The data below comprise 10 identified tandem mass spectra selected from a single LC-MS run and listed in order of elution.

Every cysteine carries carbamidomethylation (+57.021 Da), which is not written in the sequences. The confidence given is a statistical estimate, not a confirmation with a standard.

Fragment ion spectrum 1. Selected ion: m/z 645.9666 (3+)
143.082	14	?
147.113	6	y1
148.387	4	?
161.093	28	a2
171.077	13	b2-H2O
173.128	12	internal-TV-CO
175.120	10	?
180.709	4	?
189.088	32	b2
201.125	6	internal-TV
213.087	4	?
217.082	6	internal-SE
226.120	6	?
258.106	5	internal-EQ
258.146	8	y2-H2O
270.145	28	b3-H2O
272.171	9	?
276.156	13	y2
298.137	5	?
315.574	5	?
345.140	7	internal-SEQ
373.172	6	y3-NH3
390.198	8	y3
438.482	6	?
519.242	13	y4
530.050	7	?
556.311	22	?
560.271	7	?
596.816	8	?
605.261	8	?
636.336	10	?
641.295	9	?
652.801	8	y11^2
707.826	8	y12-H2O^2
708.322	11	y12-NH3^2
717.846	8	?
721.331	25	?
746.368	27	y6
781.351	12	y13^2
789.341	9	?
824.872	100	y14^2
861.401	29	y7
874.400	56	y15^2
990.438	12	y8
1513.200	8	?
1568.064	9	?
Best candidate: STVSEQADKEN(+0.98)NLENEK
Probability: 0.95

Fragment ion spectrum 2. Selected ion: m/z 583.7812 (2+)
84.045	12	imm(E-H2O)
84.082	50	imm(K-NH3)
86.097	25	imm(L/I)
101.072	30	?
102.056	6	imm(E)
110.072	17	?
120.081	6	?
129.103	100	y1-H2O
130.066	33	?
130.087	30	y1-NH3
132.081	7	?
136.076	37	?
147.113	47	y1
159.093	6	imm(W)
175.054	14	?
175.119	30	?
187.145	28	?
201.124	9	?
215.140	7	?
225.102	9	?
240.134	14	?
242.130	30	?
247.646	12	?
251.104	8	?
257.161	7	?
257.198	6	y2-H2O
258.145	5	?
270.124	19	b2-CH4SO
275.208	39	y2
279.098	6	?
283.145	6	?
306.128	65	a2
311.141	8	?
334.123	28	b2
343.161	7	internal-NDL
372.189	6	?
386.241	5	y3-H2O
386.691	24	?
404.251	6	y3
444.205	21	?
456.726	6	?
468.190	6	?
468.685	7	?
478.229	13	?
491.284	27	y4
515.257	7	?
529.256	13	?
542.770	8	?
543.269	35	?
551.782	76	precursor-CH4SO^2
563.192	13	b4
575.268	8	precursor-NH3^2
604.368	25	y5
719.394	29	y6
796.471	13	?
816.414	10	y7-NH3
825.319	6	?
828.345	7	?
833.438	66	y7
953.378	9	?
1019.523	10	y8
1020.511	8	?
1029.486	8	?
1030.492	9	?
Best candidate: M(+15.99)WNDLSEKK
Probability: 0.99

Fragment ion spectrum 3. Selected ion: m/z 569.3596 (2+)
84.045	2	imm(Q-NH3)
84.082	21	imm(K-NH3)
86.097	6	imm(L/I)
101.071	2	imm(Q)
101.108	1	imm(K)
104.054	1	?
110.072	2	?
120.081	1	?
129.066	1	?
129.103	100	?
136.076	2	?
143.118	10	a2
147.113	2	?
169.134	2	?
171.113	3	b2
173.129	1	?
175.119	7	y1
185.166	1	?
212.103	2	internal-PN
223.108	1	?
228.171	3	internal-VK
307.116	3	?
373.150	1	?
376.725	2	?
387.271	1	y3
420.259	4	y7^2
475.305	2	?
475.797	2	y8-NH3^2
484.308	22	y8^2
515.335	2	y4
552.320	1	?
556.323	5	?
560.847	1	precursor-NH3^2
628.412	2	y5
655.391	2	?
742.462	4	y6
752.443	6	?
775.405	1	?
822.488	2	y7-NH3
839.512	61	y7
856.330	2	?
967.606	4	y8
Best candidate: AVKPNLQVLR
Probability: 0.99

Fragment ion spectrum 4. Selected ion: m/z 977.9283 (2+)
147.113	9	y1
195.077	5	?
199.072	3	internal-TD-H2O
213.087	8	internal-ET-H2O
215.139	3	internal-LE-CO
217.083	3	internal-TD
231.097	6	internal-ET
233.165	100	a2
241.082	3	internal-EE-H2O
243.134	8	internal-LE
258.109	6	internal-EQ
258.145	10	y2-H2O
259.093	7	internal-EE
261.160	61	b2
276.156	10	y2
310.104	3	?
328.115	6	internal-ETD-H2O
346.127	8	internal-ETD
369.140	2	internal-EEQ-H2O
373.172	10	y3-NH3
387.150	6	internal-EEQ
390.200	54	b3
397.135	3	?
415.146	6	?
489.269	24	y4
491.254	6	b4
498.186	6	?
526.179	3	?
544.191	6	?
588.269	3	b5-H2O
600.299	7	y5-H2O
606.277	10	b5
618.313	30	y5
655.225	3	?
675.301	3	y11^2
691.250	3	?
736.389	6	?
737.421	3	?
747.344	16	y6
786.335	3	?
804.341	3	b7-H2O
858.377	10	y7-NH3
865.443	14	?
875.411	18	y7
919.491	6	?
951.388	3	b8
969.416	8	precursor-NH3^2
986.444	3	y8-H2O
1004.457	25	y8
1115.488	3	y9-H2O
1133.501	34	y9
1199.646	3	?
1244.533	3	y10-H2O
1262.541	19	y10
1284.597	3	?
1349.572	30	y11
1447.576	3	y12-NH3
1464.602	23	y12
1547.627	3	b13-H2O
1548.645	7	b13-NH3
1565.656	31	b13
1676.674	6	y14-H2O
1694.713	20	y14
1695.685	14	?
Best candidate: FLETDSEEEQEEVNEK
Probability: 0.99

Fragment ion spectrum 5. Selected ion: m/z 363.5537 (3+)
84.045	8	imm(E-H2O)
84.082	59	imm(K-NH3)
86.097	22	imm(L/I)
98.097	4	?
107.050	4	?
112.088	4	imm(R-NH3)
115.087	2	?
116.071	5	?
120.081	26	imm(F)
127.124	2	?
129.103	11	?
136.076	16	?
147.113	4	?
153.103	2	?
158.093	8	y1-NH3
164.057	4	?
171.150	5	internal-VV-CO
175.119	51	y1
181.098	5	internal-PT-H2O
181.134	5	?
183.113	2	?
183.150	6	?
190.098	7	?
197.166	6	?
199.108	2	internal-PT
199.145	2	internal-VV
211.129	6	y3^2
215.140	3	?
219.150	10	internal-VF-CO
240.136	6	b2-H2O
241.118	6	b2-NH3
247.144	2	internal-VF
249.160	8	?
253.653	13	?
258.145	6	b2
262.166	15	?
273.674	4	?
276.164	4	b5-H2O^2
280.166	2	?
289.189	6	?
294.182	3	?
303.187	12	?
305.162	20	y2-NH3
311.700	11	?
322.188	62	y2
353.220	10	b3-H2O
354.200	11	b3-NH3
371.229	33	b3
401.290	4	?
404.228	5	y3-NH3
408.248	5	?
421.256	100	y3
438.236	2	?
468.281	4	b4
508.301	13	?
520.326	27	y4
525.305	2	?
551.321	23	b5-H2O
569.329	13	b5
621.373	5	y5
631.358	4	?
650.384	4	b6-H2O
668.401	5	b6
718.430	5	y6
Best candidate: KELPTVVFR
Probability: 0.99

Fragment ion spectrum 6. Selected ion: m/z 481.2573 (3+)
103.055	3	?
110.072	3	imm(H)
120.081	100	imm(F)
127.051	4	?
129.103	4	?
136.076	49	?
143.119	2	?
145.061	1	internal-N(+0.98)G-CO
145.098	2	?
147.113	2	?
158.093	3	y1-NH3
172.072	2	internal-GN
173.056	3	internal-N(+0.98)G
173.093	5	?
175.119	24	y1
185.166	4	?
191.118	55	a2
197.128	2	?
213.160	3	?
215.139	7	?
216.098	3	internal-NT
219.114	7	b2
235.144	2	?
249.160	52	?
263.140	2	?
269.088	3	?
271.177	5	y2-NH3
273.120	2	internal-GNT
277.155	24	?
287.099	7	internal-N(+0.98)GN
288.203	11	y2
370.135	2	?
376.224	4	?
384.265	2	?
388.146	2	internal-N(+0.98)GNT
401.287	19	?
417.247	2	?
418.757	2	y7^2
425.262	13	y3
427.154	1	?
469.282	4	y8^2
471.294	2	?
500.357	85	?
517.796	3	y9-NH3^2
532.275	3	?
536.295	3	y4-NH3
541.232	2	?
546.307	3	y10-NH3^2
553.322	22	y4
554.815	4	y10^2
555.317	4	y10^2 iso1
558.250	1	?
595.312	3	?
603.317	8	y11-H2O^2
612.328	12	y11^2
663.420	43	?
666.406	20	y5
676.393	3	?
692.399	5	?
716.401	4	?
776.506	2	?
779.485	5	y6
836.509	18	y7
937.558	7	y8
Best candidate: AFN(+0.98)GNTGLIQHLR
Probability: 0.95
Also possible: AFNGN(+0.98)TGLIQHLR, probability 0.05
Same sequence; the site is what is uncertain.

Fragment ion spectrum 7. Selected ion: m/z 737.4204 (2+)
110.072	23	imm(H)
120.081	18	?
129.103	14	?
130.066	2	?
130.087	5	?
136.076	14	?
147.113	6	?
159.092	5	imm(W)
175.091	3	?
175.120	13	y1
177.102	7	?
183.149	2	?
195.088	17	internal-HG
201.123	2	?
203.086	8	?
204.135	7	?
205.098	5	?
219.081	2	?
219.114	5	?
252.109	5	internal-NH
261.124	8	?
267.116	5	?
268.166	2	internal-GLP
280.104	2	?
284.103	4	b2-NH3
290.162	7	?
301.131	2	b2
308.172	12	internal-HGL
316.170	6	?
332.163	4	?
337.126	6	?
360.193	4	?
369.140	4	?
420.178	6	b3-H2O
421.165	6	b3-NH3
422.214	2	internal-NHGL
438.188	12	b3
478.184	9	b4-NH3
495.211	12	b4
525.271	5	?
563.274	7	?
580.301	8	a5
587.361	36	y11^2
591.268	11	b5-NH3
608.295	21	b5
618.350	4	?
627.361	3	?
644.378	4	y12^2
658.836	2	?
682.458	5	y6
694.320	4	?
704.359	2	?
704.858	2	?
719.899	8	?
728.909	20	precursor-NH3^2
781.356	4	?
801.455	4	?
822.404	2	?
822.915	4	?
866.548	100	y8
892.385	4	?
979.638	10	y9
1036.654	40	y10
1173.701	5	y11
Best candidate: WNHGLPSPLLLAR
Probability: 0.99

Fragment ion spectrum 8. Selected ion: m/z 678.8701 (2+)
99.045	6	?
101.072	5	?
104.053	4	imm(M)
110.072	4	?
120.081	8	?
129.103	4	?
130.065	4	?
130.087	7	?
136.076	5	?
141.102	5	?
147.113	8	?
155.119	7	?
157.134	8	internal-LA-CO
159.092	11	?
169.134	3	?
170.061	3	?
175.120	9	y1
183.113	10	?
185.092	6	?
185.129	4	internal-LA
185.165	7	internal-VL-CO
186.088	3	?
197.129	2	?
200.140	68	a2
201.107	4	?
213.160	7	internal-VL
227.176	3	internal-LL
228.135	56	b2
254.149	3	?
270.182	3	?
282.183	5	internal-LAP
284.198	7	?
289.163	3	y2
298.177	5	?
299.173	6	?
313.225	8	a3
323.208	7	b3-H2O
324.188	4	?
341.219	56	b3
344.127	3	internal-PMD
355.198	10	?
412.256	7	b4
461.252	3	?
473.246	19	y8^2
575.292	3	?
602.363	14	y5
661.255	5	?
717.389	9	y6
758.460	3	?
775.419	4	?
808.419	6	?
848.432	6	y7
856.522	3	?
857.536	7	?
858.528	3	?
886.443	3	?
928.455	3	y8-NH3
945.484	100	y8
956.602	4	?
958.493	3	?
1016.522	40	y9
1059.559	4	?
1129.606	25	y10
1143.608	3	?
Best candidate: NLLAPMDTVLNR
Probability: 0.99

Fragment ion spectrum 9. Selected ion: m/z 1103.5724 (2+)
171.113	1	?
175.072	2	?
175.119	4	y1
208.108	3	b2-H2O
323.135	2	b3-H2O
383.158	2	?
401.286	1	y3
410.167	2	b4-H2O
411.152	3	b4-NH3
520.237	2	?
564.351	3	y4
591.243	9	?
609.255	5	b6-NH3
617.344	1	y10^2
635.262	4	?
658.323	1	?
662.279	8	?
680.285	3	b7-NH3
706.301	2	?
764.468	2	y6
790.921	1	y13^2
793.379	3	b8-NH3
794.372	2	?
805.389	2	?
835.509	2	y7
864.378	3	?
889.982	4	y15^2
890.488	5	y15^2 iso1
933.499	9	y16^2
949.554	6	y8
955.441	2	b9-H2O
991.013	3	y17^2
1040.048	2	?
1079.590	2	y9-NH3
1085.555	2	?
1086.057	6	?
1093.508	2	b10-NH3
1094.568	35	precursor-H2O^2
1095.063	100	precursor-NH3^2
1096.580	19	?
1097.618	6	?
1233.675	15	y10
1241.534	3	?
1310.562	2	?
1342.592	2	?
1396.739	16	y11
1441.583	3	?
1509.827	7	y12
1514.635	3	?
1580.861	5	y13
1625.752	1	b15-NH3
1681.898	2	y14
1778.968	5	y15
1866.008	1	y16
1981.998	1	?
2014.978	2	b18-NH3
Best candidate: QPDSPTALYHFNASLYLLR
Probability: 0.99

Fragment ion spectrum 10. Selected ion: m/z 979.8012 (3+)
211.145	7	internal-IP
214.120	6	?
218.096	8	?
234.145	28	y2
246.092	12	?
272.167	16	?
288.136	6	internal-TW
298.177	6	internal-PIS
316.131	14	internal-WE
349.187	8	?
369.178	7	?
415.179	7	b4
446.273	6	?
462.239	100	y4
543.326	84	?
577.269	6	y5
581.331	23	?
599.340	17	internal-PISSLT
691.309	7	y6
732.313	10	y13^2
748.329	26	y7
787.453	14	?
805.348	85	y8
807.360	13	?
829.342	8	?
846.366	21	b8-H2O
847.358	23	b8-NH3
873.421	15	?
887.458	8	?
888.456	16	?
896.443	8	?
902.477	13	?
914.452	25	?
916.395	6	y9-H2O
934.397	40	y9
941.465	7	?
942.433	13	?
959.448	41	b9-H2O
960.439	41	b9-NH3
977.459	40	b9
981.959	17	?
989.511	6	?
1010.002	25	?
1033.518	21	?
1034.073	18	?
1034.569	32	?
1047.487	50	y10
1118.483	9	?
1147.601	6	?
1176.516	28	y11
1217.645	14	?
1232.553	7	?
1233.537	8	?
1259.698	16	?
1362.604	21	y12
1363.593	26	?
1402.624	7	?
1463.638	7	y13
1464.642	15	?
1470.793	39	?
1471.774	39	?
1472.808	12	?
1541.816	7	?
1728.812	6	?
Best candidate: IGEDFSNTIPISSLTWELEGGNDPMSK
Probability: 0.99

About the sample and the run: Species of origin: Homo sapiens. Sample details: treatment: SP1 motif DNA; method: label-free; digestion: trypsin and LysC. Peptides were produced with trypsin as the protease. MS2 fragmentation method: HCD.